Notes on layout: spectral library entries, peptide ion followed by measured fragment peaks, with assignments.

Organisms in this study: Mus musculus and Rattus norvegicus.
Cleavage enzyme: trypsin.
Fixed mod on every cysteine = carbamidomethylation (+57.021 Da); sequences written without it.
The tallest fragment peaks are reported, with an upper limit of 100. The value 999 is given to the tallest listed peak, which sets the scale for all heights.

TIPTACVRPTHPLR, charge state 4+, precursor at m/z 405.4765
101.071=123
102.055=34
104.053=32
110.072=186 <Imm-H>
120.081=145
126.091=36
129.102=228
130.086=85
136.076=127
142.123=68
143.118=36
145.097=38
147.113=118
150.989=52
157.133=455
158.093=80 <y1-NH3>
169.134=35
171.113=176
175.119=390 <y1>
176.020=53
178.053=57
181.097=74
183.150=37
185.129=212
187.144=999 <a2>
192.999=62
193.131=58 <y3++>
199.108=70
201.124=32
209.091=39
210.026=428
212.020=144
215.140=88 <b2>
223.108=96
226.119=81
236.986=38
243.145=38
244.130=40
247.646=76
251.104=125
252.132=35
256.651=106
262.139=223
270.122=47
274.187=65
276.169=37
288.204=75 <y2>
294.176=32
304.129=84
322.138=42
322.191=93
338.135=36
339.676=37
351.947=44
359.205=73
368.228=33 <y3-NH3>
375.084=33
375.230=265
376.228=36
385.255=134 <y3>
388.228=49
396.211=47
396.717=35
397.710=41
403.222=56
416.262=49
417.187=34
444.243=32
445.252=519
468.922=87 <y12+++>
470.247=110
472.286=56
487.304=51
488.296=61 <y8++>
503.283=44
512.292=79
530.293=65
538.285=83
541.265=44
544.318=244
551.300=44
558.293=40
559.794=33 <y9-NH3++>
568.312=119 <y9++>
595.317=58 <y10-NH3++>
603.830=388 <y10++>
607.316=35
625.318=611
632.335=100
645.352=38 <y11-H2O++>
645.847=70 <y11-NH3++>
654.353=608 <y11++>
659.348=59
671.366=36
678.347=76
696.355=499
720.413=110 <y6>
744.433=52
859.465=80
1011.061=35
Match probability: 0.99

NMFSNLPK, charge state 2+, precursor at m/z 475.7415
101.071=39
104.053=174 <Imm-M>
110.072=54
116.312=32
120.081=391 <Imm-F>
125.071=109
129.102=168 <y1-H2O>
130.065=40
130.087=44 <y1-NH3>
136.075=36
145.097=29
147.113=166 <y1>
153.066=234
159.059=78
169.085=32
169.133=27
170.092=942
173.074=47
175.118=67
183.002=27
184.043=37
187.144=38
200.797=30
201.069=63
201.124=50
202.082=82 <internal SN>
212.037=39
218.096=413 <a2>
226.154=149 <y2-H2O>
229.064=107 <b2-NH3>
233.165=28
235.107=33 <internal FS>
242.115=27
244.165=999 <y2>
246.091=118 <b2>
251.119=51
288.204=29
289.099=78
315.168=65 <internal SNL>
331.140=62 <internal FSN-H2O>
349.150=265 <internal FSN>
357.249=104 <y3>
359.105=138
376.134=38 <b3-NH3>
393.160=41 <b3>
417.213=37
434.237=93
444.217=41
458.716=57
462.234=64 <internal FSNL>
558.324=395 <y5>
705.391=579 <y6>
794.389=46
836.428=39 <y7>
846.411=94
Match probability: 0.99

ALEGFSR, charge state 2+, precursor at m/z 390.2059
102.055=29 <Imm-E>
103.924=20
115.087=23
120.081=235 <Imm-F>
129.102=143
130.086=41
136.076=29
147.113=63
157.133=999 <a2>
158.092=66 <y1-NH3>
173.128=51
175.119=161 <y1>
176.120=21 <y1 isotope>
185.129=222 <b2>
187.070=21 <internal EG>
190.706=22
212.281=33
215.139=63 <internal LE-CO>
222.997=27
243.132=36 <internal LE>
245.124=81 <y2-NH3>
245.908=24
262.152=107 <y2>
311.811=30
323.042=20
372.187=26
409.216=38 <y3>
422.242=53
449.214=23 <y4-NH3>
466.241=522 <y4>
577.270=184 <y5-H2O>
578.263=46 <y5-NH3>
595.284=897 <y5>
622.362=31
708.365=31 <y6>
Match probability: 0.98